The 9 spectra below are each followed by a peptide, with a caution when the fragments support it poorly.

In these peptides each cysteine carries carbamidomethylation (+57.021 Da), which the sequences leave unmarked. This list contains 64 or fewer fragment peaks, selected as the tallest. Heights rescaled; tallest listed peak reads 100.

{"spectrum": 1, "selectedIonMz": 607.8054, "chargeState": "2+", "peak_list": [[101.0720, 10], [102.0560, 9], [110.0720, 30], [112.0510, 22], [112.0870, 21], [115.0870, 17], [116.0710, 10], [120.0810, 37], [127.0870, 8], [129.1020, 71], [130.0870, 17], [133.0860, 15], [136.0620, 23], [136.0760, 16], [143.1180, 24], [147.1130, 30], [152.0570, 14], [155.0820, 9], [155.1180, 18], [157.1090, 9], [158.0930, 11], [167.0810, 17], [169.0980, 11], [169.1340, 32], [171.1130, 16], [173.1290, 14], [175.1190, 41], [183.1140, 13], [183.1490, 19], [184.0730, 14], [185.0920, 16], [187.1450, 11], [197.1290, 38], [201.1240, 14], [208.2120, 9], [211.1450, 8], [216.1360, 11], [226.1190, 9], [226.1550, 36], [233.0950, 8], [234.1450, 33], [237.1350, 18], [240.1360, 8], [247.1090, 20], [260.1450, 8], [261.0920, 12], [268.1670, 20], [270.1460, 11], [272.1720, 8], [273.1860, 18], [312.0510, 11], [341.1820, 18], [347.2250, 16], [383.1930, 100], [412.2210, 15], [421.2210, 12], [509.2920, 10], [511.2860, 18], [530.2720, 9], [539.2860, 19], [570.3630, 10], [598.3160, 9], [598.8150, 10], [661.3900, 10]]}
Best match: SLSS(ph)VLNTVSK
Estimated probability: 45%
Close rivals: SLS(ph)SVLNTVSK, 30%; S(ph)LSSVLNTVSK, 15%
Fragment matches (top candidate): [(147.1130, "y1"), (234.1450, "y2"), (661.3900, "y6"), (201.1240, "b2"), (129.1020, "y1-H2O"), (130.0870, "y1-NH3"), (216.1360, "y2-H2O"), (183.1140, "b2-H2O"), (270.1460, "b3-H2O"), (173.1290, "a2")]

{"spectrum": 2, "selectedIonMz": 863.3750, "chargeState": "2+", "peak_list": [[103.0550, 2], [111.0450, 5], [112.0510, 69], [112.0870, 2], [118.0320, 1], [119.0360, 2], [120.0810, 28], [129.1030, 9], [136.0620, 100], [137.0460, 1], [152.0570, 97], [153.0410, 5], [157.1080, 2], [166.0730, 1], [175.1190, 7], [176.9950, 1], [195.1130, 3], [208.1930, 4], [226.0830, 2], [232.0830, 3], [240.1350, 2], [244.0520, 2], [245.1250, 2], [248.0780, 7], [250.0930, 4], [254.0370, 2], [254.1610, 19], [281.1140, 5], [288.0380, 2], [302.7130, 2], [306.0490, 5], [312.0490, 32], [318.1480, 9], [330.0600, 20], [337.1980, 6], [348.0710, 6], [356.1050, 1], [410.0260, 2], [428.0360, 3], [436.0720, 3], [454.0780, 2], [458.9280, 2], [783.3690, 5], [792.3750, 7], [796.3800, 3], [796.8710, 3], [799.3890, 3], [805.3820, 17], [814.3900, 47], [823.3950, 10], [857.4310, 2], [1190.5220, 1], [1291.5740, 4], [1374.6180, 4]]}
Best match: RPT(ph)TTSSYTSSGSASR
Estimated probability: 85%
Fragment matches: [(175.1190, "y1"), (1190.5220, "y12"), (1291.5740, "y13"), (254.1610, "b2"), (157.1080, "y1-H2O"), (245.1250, "y2-NH3"), (1374.6180, "y14-H3PO4"), (337.1980, "b3-H3PO4"), (814.3900, "parent-H3PO4(2+)"), (112.0870, "immonium R-NH3")]

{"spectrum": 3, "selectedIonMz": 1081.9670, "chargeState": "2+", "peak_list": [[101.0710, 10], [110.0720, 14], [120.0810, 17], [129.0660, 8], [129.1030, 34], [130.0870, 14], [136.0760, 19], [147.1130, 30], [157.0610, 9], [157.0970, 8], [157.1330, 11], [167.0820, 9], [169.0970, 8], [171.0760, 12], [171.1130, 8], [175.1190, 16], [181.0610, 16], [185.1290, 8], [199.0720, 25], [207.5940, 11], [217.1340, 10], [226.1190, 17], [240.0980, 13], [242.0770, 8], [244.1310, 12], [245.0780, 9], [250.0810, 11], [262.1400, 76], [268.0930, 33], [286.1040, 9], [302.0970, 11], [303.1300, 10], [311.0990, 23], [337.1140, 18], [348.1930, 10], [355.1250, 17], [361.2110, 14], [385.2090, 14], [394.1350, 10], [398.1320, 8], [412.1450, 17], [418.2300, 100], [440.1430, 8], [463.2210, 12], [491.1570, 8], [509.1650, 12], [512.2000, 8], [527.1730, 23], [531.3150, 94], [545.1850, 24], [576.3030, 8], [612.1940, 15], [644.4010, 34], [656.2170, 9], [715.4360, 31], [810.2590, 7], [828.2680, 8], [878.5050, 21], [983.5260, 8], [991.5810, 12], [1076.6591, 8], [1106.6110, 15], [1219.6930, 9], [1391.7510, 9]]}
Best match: (ac)-SS(ph)SSGDEGDLDLYAILGVDK
Estimated probability: 50%
Close rivals: (ac)-SSS(ph)SGDEGDLDLYAILGVDK, 20%; (ac)-S(ph)SSSGDEGDLDLYAILGVDK, 10%; (ac)-SSSS(ph)GDEGDLDLYAILGVDK, 10%
Fragment matches (top candidate): [(147.1130, "y1"), (262.1400, "y2"), (361.2110, "y3"), (418.2300, "y4"), (531.3150, "y5"), (644.4010, "y6"), (715.4360, "y7"), (878.5050, "y8"), (991.5810, "y9"), (1106.6110, "y10"), (1219.6930, "y11"), (1391.7510, "y13"), (129.1030, "y1-H2O"), (130.0870, "y1-NH3"), (244.1310, "y2-H2O"), (199.0720, "b2-H3PO4"), (286.1040, "b3-H3PO4"), (545.1850, "b6-H3PO4"), (157.0970, "internal GV"), (157.1330, "internal AI-CO"), (171.1130, "internal LG"), (185.1290, "internal AI"), (245.0780, "internal DE"), (302.0970, "internal GDE"), (348.1930, "internal LYA"), (385.2090, "internal LGVD"), (463.2210, "internal DLYA"), (136.0760, "immonium Y")]

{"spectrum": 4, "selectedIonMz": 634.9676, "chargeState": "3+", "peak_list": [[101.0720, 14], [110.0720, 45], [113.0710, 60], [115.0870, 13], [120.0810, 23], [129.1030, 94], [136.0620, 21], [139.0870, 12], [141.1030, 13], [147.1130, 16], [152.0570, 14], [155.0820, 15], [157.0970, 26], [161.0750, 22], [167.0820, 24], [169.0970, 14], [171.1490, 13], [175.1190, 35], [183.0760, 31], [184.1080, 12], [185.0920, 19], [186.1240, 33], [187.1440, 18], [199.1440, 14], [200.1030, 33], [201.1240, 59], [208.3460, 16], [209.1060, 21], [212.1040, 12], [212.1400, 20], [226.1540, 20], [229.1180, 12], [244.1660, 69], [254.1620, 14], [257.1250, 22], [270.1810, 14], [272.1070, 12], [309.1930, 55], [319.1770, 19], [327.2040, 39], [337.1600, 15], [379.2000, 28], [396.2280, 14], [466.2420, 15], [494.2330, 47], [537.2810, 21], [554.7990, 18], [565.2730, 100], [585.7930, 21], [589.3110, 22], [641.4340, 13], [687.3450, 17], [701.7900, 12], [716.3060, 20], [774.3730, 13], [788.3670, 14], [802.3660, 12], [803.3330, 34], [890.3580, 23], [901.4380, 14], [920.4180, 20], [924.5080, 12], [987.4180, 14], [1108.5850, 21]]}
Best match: AQGAVSNS(ph)PSSGLNHQLR
Estimated probability: 80%
Close rivals: AQGAVS(ph)NSPSSGLNHQLR, 5%
Fragment matches (top candidate): [(175.1190, "y1"), (924.5080, "y8"), (1108.5850, "y10"), (554.7990, "y10(2+)"), (788.3670, "y14(2+)"), (200.1030, "b2"), (257.1250, "b3"), (589.3110, "y11-H3PO4(2+)"), (183.0760, "b2-NH3"), (101.0720, "immonium Q"), (110.0720, "immonium H")]

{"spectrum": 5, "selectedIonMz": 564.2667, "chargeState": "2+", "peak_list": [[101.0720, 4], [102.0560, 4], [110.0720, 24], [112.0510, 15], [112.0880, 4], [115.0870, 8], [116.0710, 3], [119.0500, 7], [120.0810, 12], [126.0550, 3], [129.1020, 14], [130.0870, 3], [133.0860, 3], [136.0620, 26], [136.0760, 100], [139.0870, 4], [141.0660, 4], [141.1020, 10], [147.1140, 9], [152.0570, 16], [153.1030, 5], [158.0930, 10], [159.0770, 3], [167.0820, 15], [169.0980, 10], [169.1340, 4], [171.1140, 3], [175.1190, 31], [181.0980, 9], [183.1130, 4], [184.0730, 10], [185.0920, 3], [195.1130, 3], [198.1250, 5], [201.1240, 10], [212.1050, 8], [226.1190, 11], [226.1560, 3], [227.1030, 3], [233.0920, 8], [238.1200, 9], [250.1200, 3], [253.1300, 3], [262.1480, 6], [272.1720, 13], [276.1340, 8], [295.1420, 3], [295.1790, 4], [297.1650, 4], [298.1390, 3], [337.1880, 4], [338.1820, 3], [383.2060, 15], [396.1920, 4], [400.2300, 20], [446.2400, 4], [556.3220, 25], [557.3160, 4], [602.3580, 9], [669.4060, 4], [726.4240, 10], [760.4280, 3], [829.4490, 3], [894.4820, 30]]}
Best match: YS(ph)AGLGVPQR
Estimated probability: 99%
Fragment matches: [(175.1190, "y1"), (400.2300, "y3"), (556.3220, "y5"), (669.4060, "y6"), (726.4240, "y7"), (158.0930, "y1-NH3"), (383.2060, "y3-NH3"), (233.0920, "b2-H3PO4"), (101.0720, "immonium Q"), (112.0880, "immonium R-NH3"), (136.0760, "immonium Y")]

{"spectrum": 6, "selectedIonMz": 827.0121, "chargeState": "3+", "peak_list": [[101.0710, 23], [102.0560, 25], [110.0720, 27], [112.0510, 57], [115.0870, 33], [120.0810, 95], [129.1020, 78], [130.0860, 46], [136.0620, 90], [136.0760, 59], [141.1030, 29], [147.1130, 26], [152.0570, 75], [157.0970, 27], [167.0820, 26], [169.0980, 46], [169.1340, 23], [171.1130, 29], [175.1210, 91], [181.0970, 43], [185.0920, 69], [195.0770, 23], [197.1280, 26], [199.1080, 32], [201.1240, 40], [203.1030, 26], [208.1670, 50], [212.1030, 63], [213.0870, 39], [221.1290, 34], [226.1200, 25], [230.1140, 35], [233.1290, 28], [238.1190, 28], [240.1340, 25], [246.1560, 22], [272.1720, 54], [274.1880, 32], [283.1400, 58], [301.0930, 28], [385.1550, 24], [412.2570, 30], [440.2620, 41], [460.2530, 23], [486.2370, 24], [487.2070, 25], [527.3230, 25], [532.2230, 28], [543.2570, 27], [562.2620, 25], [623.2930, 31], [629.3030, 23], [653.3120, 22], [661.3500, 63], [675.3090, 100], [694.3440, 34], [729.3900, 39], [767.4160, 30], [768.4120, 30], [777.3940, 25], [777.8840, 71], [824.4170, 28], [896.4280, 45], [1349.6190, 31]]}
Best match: NDPNAIM(ox)PYPES(ph)NDEHVGEVR
Estimated probability: 90%
Fragment matches: [(175.1210, "y1"), (274.1880, "y2"), (460.2530, "y4"), (562.2620, "y10-H3PO4(2+)"), (1349.6190, "y12-H3PO4"), (675.3090, "y12-H3PO4(2+)"), (102.0560, "immonium E"), (110.0720, "immonium H"), (136.0760, "immonium Y")]

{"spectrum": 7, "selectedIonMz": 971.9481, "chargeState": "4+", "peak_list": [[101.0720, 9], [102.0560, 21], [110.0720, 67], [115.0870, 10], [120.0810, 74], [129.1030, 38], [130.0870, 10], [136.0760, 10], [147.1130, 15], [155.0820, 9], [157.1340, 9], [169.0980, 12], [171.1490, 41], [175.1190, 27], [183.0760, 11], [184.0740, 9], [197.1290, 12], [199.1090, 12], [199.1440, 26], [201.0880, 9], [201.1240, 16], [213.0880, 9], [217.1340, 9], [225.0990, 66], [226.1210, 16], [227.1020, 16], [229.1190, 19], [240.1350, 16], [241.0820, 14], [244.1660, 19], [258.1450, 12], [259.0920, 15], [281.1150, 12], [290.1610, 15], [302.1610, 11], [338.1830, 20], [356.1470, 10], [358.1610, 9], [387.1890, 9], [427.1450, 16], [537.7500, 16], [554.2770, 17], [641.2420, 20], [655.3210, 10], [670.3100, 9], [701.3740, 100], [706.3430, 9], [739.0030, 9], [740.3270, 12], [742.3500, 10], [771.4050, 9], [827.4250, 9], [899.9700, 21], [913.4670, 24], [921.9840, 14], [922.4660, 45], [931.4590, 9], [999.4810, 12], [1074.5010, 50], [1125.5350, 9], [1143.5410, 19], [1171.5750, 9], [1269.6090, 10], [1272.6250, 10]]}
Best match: VVEEAET(ph)PAHEEKAEAPVVEEVEASAPEESNIEEK
Estimated probability: 55%
Fragment matches: [(147.1130, "y1"), (1074.5010, "y9"), (537.7500, "y9(2+)"), (199.1440, "b2"), (742.3500, "b20(3+)"), (129.1030, "y1-H2O"), (130.0870, "y1-NH3"), (258.1450, "y2-H2O"), (387.1890, "y3-H2O"), (999.4810, "b19-H3PO4(2+)"), (171.1490, "a2"), (356.1470, "internal PEE"), (358.1610, "internal VEE"), (670.3100, "internal PEESNI"), (102.0560, "immonium E"), (110.0720, "immonium H")]

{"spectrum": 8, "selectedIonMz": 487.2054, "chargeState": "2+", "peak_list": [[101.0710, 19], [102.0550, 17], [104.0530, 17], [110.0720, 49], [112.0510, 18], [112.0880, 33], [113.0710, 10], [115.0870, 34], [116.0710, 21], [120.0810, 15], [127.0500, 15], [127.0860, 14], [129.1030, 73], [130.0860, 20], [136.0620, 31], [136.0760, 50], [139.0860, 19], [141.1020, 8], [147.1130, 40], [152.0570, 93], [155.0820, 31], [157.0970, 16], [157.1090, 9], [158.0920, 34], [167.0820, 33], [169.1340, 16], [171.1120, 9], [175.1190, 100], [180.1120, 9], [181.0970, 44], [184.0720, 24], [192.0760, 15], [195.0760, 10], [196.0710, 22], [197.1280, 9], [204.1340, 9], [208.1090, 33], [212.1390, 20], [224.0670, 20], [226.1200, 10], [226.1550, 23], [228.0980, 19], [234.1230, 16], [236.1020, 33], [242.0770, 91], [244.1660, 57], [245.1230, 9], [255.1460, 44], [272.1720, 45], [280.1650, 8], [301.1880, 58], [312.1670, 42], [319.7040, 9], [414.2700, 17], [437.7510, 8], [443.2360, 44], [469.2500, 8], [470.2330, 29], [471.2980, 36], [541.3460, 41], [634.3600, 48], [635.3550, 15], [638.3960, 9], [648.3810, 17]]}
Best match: S(ph)GDYGLGPK
Estimated probability: 99%
Fragment matches: [(147.1130, "y1"), (244.1660, "y2"), (301.1880, "y3"), (414.2700, "y4"), (471.2980, "y5"), (634.3600, "y6"), (129.1030, "y1-H2O"), (130.0860, "y1-NH3"), (226.1550, "y2-H2O"), (127.0500, "b2-H3PO4"), (242.0770, "b3-H3PO4"), (136.0760, "immonium Y")]

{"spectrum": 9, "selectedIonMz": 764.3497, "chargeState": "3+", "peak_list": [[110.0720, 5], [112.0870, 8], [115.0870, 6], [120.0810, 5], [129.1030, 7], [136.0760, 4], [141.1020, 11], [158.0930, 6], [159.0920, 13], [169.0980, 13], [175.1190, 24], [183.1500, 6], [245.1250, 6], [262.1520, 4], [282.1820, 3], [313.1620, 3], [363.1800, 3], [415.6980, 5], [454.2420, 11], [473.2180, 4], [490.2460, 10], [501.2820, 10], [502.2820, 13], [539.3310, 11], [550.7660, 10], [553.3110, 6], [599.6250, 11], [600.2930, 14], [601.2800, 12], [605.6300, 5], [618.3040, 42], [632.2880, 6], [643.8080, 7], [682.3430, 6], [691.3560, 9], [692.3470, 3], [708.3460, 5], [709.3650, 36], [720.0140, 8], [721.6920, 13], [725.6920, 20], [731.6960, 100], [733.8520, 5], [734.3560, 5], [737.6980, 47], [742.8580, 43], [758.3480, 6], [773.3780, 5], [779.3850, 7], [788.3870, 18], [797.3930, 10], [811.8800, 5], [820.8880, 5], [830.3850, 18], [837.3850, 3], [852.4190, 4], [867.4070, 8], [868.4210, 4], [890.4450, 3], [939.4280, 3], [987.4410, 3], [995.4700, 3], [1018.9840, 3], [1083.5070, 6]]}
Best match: APIDRSS(ph)PTWGGRPDQPMSR
Estimated probability: 95%
Fragment matches: [(175.1190, "y1"), (262.1520, "y2"), (490.2460, "y4"), (618.3040, "y5"), (830.3850, "y7"), (415.6980, "y7(2+)"), (550.7660, "y10(2+)"), (643.8080, "y11(2+)"), (742.8580, "y13(2+)"), (169.0980, "b2"), (282.1820, "b3"), (553.3110, "b5"), (837.3850, "b15(2+)"), (158.0930, "y1-NH3"), (245.1250, "y2-NH3"), (473.2180, "y4-NH3"), (600.2930, "y5-H2O"), (601.2800, "y5-NH3"), (1083.5070, "y10-NH3"), (733.8520, "y13-H2O(2+)"), (820.8880, "y15-H3PO4(2+)"), (709.3650, "b7-H3PO4"), (987.4410, "b9-H2O"), (682.3430, "b13-H3PO4(2+)"), (788.3870, "b15-H3PO4(2+)"), (852.4190, "b16-H3PO4(2+)"), (141.1020, "a2"), (731.6960, "parent-H3PO4(3+)"), (758.3480, "parent-H2O(3+)"), (112.0870, "immonium R-NH3"), (159.0920, "immonium W"), (734.3560, "y13-H2O(2+) iso1")]

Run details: Species: Neurospora crassa. The study asks how Neurospora crassa changes protein phosphorylation in the first minutes after sensing plant cell wall-related sugars. Sucrose-grown wild-type mycelium was starved briefly, then shifted for 2 min to D-galacturonic acid plus L-rhamnose, D-glucose, D-xylose, cellobiose or glucomannodextrins, or kept for 1 h without carbon, with 4 biological replicates. Global proteome and IMAC-enriched phosphoproteome were measured label-free. Proteins were proteolysed with trypsin. The instrument in this experiment was Q Exactive.